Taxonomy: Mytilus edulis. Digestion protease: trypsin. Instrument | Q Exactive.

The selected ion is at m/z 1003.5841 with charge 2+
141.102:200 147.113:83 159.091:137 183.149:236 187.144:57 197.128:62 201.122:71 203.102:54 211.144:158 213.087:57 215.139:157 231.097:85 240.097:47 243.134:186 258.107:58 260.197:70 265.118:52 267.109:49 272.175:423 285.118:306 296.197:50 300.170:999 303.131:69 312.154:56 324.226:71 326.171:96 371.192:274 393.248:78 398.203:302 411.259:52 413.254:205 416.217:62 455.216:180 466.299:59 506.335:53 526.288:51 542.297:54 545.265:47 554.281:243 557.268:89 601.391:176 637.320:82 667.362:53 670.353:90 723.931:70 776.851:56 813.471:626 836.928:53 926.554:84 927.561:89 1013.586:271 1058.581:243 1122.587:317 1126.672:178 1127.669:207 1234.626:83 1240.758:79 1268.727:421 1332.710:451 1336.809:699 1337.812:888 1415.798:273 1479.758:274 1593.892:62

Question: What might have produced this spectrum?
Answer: IWLEQPILSLPDLEVLK (prob. 0.99)

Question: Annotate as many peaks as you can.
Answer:
b2: 300.170
y12 M+1: 1337.812
y12: 1336.809
y7: 813.471
a2: 272.175
internal LEQ: 371.192
y9: 1013.586
internal PDLEV: 554.281
y10 M+1: 1127.669
b3: 413.254
internal PDLE: 455.216
y10: 1126.672
y5: 601.391
imm W: 159.091
internal LPD: 326.171
b5: 670.353
internal WLEQ: 557.268
y8 M+1: 927.561
y8: 926.554
y1: 147.113
internal PIL: 324.226
y2: 260.197
y13-H2O^2: 723.931
b4: 542.297
internal PDLEVL: 667.362
internal PILS: 411.259

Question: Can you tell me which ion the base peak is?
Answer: m/z 300.170 corresponds to b2, i.e. the first 2 residues (IW), charge 1+.

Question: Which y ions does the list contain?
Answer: y1, y2, y5, y7, y8, y9, y10 and y12.

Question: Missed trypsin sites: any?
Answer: Count: 0.